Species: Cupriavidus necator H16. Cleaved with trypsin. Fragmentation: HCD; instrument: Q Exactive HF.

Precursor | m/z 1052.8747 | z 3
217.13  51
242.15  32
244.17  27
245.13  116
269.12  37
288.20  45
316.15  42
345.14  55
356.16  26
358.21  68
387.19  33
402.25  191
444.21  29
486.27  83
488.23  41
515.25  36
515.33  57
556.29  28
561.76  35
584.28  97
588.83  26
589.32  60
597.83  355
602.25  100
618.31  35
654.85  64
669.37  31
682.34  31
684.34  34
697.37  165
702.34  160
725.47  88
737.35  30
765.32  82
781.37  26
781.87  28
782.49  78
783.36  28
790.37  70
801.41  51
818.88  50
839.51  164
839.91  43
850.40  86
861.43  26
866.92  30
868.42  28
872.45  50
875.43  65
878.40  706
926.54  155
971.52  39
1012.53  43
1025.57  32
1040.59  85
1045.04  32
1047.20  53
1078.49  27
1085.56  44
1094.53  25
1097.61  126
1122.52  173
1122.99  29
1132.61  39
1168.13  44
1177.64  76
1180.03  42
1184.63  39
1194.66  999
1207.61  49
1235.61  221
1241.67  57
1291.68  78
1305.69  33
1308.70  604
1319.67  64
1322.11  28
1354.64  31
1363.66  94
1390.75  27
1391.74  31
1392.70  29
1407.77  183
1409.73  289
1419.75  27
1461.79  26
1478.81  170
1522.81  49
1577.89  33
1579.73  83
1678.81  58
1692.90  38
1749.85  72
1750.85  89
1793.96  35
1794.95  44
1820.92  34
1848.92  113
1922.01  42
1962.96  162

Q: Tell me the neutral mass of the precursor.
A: Neutral mass: 3155.602 Da; formula: (m/z − 1.00728) × 3.

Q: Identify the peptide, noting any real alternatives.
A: GRDTGDYLPFIQTDVAVNPGNSGGPLINLR (prob. 99%)

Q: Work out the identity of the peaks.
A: 217.13 is int PF-CO, 242.15 is int IQ, 245.13 is int PF, 269.12 is int NPG, 288.20 is y(2), 316.15 is int TDV, 345.14 is int QTD, 356.16 is int PGNS, 358.21 is int LPF, 387.19 is int TDVA, 402.25 is y(3), 444.21 is int QTDV, 486.27 is int PFIQ, 488.23 is b(9)(2+), 515.33 is y(4), 561.76 is b(10)(2+), 588.83 is y(12)-H2O(2+), 589.32 is y(12)-NH3(2+), 597.83 is y(12)(2+), 602.25 is b(6), 618.31 is b(11)(2+), 654.85 is y(13)(2+), 682.34 is b(12)(2+), 702.34 is int PFIQTD, 725.47 is y(6), 765.32 is b(7), 781.37 is b(14)-H2O(2+), 781.87 is b(14)-NH3(2+), 782.49 is y(7), 790.37 is b(14)(2+), 839.51 is y(8), 839.91 is b(15)(2+), 850.40 is a(8), 866.92 is b(16)-NH3(2+), 875.43 is b(16)(2+), 878.40 is b(8), 926.54 is y(9), 1040.59 is y(10), 1047.20 is parent-NH3(3+), 1094.53 is a(10), 1097.61 is y(11), 1122.52 is b(10), 1177.64 is y(12)-NH3, 1194.66 is y(12), 1207.61 is a(11), 1235.61 is b(11), 1291.68 is y(13)-NH3, 1308.70 is y(13), 1363.66 is b(12), 1390.75 is y(14)-NH3, 1407.77 is y(14), 1461.79 is y(15)-NH3, 1478.81 is y(15), 1577.89 is y(16), 1579.73 is b(14), 1678.81 is b(15), 1692.90 is y(17), 1749.85 is b(16), 1750.85 is b(16) 13C, 1793.96 is y(18), 1794.95 is y(18) 13C, 1820.92 is a(17), 1848.92 is b(17), 1922.01 is y(19), 1962.96 is b(18)

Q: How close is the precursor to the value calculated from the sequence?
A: The m/z should be 1052.8739 in theory, so the error is +0.7 ppm.